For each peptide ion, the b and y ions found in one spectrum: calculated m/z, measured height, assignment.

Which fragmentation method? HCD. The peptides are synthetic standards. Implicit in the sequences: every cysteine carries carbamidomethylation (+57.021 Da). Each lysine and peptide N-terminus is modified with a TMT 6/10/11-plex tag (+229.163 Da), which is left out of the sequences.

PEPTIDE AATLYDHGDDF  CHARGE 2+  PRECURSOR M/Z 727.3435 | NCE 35
166.086 3 y(1)
281.113 5 y(2)
301.207 11 b(1)
372.244 11 b(2)
473.292 26 b(3)
501.266 22 b(7)²⁺
529.777 13 b(8)²⁺
586.376 37 b(4)
587.291 32 b(9)²⁺
590.221 15 y(5)
644.804 41 b(10)²⁺
705.247 4 y(6)
749.440 18 b(5)
864.466 100 b(6)
868.311 2 y(7)
1001.525 2 b(7)

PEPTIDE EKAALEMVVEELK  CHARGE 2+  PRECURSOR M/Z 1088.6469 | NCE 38
359.213 17 b(1)
376.276 100 y(1)
489.360 55 y(2)
550.839 24 b(6)²⁺
616.360 37 b(7)²⁺
618.402 43 y(3)
665.894 38 b(8)²⁺
715.428 18 b(9)²⁺
716.471 35 b(2)
747.445 30 y(4)
779.949 23 b(10)²⁺
787.508 28 b(3)
844.471 14 b(11)²⁺
846.513 25 y(5)
858.545 32 b(4)
909.544 30 y(12)²⁺
945.582 15 y(6)
971.629 19 b(5)
1076.622 20 y(7)
1100.672 38 b(6)
1205.665 11 y(8)
1231.712 37 b(7)
1318.749 8 y(9)
1330.781 26 b(8)
1389.786 8 y(10)
1429.849 9 b(9)
1460.823 8 y(11)
1558.891 14 b(10)
1687.934 11 b(11)

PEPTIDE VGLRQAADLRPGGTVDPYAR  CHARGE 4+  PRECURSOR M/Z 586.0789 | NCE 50
175.119 52 y(1)
246.156 9 y(2)
253.640 1 y(4)²⁺
328.226 11 b(4)²⁺
329.239 16 b(1)
386.260 33 b(2)
392.256 3 b(5)²⁺
409.219 5 y(3)
427.774 4 b(6)²⁺
437.268 1 b(10)³⁺
463.293 4 b(7)²⁺
499.344 15 b(3)
506.272 100 y(4)
507.633 1 b(13)³⁺
520.806 39 b(8)²⁺
541.316 1 b(14)³⁺
577.348 3 b(9)²⁺
612.681 2 b(16)³⁺
621.299 2 y(5)
651.352 1 y(12)²⁺
811.470 4 b(14)²⁺
935.458 3 y(9)
1032.511 4 y(10)
1040.605 5 b(8)
1153.689 1 b(9)

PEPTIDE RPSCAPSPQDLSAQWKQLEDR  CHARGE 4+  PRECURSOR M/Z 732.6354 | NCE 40
175.119 80 y(1)
193.639 3 b(1)²⁺
285.682 5 b(3)²⁺
290.146 36 y(2)
365.697 21 b(4)²⁺
386.271 18 b(1)
401.216 25 b(5)²⁺
419.188 6 y(3)
449.742 26 b(6)²⁺
493.258 58 b(7)²⁺
509.298 5 y(6)²⁺
532.273 10 y(4)
570.356 6 b(3)
602.338 11 y(7)²⁺
605.814 18 b(9)²⁺
648.344 7 y(14)³⁺
660.331 16 y(5)
663.327 100 b(10)²⁺
666.367 9 y(8)²⁺
701.886 12 y(9)²⁺
719.869 14 b(11)²⁺
730.387 8 b(4)
733.385 12 y(17)³⁺
745.402 30 y(10)²⁺
756.737 3 b(16)³⁺
763.385 14 b(12)²⁺
798.904 3 b(13)²⁺
801.424 29 b(5)
801.944 48 y(11)²⁺
859.457 35 y(12)²⁺
862.933 6 b(14)²⁺
898.477 4 b(6)
918.474 8 b(20)³⁺
923.486 23 y(13)²⁺
972.013 41 y(14)²⁺
985.509 27 b(7)
1015.529 15 y(15)²⁺
1017.589 9 y(6)
1064.055 9 y(16)²⁺
1099.574 3 y(17)²⁺
1203.668 10 y(7)
1325.647 10 b(10)
1402.764 5 y(9)
1489.796 7 y(10)

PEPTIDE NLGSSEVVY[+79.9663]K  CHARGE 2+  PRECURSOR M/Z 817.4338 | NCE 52
344.213 100 b(1)
376.276 23 y(1)
457.297 18 b(2)
514.319 17 b(3)
601.351 15 b(4)
619.305 6 y(2)
688.383 13 b(5)
718.374 3 y(3)
817.442 15 y(4)
916.494 3 b(7)

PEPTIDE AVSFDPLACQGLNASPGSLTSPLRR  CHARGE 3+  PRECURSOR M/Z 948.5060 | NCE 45
175.119 19 y(1)
271.182 2 y(4)²⁺
301.207 26 b(1)
400.276 20 b(2)
487.308 21 b(3)
541.357 1 y(4)
542.317 3 y(10)²⁺
585.833 1 y(11)²⁺
628.389 1 y(5)
634.376 12 b(4)
749.403 100 b(5)
846.456 8 b(6)
959.540 11 b(7)
1030.577 10 b(8)
1048.057 3 y(20)²⁺
1083.627 2 y(10)
1190.608 1 b(9)

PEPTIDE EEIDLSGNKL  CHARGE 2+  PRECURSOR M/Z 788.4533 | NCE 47
359.213 89 b(1)
488.255 100 b(2)
489.360 14 y(2)
601.339 15 b(3)
603.403 5 y(3)
660.424 9 y(4)
716.366 91 b(4)
747.456 12 y(5)
829.450 9 b(5)
860.540 7 y(6)
916.482 4 b(6)
973.504 2 b(7)
975.567 4 y(7)
1087.547 3 b(8)

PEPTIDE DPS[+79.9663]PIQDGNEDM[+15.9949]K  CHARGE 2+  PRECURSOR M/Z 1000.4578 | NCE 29
345.197 100 b(1)
376.276 7 y(1)
442.250 2 b(2)
523.311 19 y(2)
591.269 2 y(8)²⁺
609.248 6 b(3)
638.338 4 y(3)
696.337 3 y(10)²⁺
767.381 1 y(4)
819.385 3 b(5)
828.363 6 y(12)²⁺
938.445 22 y(6)
947.444 4 b(6)
1053.472 6 y(7)
1062.471 9 b(7)
1181.531 4 y(8)
1391.667 17 y(10)
1477.604 3 b(11)
1655.719 6 y(12)

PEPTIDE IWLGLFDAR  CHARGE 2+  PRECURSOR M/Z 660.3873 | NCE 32
175.119 10 y(1)
246.156 100 y(2)
343.254 23 b(1)
361.183 1 y(3)
529.334 12 b(2)
642.418 10 b(3)
678.357 7 y(6)
699.439 9 b(4)
791.441 6 y(7)
812.523 11 b(5)
959.592 4 b(6)
977.520 21 y(8)
1074.619 51 b(7)
1145.656 3 b(8)

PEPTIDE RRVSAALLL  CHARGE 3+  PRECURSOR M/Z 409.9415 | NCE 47
132.102 34 y(1)
245.186 3 y(2)
271.690 7 b(2)²⁺
321.224 2 b(3)²⁺
364.740 25 b(4)²⁺
400.259 52 b(5)²⁺
421.777 100 y(8)²⁺
435.777 24 b(6)²⁺
492.319 2 b(7)²⁺
500.344 2 y(5)
542.372 1 b(2)
686.445 3 y(7)
728.473 4 b(4)
799.510 13 b(5)
842.546 8 y(8)
870.547 6 b(6)

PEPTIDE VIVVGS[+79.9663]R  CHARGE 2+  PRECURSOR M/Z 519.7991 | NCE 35
175.119 53 y(1)
329.239 74 b(1)
442.323 55 b(2)
541.391 100 b(3)
640.460 72 b(4)
697.481 7 b(5)

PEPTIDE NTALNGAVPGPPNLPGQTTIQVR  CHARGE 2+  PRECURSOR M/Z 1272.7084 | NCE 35
274.187 2 y(2)
344.213 22 b(1)
402.246 10 y(3)
445.261 29 b(2)
515.330 5 y(4)
516.298 46 b(3)
616.378 3 y(5)
629.382 38 b(4)
710.899 6 y(13)²⁺
717.425 5 y(6)
743.425 27 b(5)
787.936 3 y(15)²⁺
800.446 33 b(6)
845.484 6 y(7)
871.484 100 b(7)
902.505 3 y(8)
970.552 76 b(8)
999.558 38 y(9)
1112.642 6 y(10)
1124.626 6 b(10)
1323.738 6 y(12)
1420.791 14 y(13)
1477.812 6 y(14)
1574.865 86 y(15)
1673.933 6 y(16)
1801.992 11 y(18)

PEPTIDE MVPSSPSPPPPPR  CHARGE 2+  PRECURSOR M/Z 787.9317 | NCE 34
175.119 3 y(1)
272.172 2 y(2)
330.695 3 y(6)²⁺
361.211 79 b(1)
369.224 5 y(3)
460.279 100 b(2)
466.277 7 y(4)
557.332 1 b(3)
558.296 2 y(11)²⁺
563.330 6 y(5)
607.830 3 y(12)²⁺
644.364 7 b(4)
660.383 17 y(6)
731.396 13 b(5)
747.415 2 y(7)
844.468 15 y(8)
915.481 15 b(7)
931.500 4 y(9)
1018.532 5 y(10)
1109.586 1 b(9)
1115.584 88 y(11)
1214.653 16 y(12)